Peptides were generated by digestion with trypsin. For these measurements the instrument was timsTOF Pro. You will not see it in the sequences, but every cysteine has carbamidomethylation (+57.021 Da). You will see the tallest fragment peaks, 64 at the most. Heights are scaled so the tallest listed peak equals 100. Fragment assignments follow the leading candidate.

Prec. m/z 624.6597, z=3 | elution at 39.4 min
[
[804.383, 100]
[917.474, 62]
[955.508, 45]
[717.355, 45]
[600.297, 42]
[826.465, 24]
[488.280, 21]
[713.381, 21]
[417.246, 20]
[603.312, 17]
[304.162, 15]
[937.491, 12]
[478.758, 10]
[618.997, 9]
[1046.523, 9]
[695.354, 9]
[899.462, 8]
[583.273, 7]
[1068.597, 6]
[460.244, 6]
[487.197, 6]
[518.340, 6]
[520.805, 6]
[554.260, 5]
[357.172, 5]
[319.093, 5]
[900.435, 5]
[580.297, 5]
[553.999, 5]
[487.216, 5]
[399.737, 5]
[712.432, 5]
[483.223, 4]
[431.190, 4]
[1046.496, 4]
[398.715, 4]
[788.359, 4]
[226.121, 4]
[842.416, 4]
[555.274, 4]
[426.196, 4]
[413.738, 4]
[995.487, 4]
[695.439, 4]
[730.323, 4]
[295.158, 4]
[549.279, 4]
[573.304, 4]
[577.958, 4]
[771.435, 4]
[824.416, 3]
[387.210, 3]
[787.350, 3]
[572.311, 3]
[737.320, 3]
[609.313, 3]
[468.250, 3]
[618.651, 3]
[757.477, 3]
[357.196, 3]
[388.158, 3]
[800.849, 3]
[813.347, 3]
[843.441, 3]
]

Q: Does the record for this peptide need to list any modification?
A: No reportable modification.

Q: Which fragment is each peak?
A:
y2 +ER	304.16
y3 +I	417.25
y4 +A	488.28
y5 +D	603.31
y6 +N	717.36
y7 +S	804.38
y8 +I	917.47
y9 +E	1046.52
y10^2 +L	580.30
b4	487.22
b5 +I	600.30
b6 +L	713.38
b6^2	357.20
b7 +L	826.47
b7^2	413.74
b8 +E	955.51
b9 +I	1068.60
y7-17	787.35
y8-18	899.46
y8-17	900.44
b2-18	226.12
b5-17	583.27
b8-18	937.49
parent-18^3	618.65
parent-17^3	619.00

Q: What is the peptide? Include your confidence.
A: DKDQILLEISNDAIER (0.99)

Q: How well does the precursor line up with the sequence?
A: The error is -3.4 ppm relative to the theoretical m/z of 624.6618.

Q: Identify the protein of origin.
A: TetR-family transcriptional regulator (CCNA_01248, A0A0H3C8Z6), residues 64 to 79.